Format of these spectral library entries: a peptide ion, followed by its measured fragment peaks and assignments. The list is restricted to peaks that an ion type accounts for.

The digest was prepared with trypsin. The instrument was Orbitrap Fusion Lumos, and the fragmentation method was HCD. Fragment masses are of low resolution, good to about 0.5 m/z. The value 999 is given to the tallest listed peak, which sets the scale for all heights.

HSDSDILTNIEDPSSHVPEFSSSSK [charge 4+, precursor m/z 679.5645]
435.38 236 b8^2
542.23 411 b5
549.00 158 b10^2
637.40 166 b6-H2O
642.50 275 y6
655.37 814 b6
656.38 453 b6 13C
662.03 816 b12-H2O^2
671.02 898 b12^2
688.63 805 y13^2
745.87 151 y14^2
768.42 424 b7
769.38 180 b7 13C
810.71 612 y15^2
867.09 323 y16^2
868.46 999 y8
924.24 392 y17^2
967.43 223 y9
974.70 223 y18^2
983.53 230 b9
Estimated confidence: 99%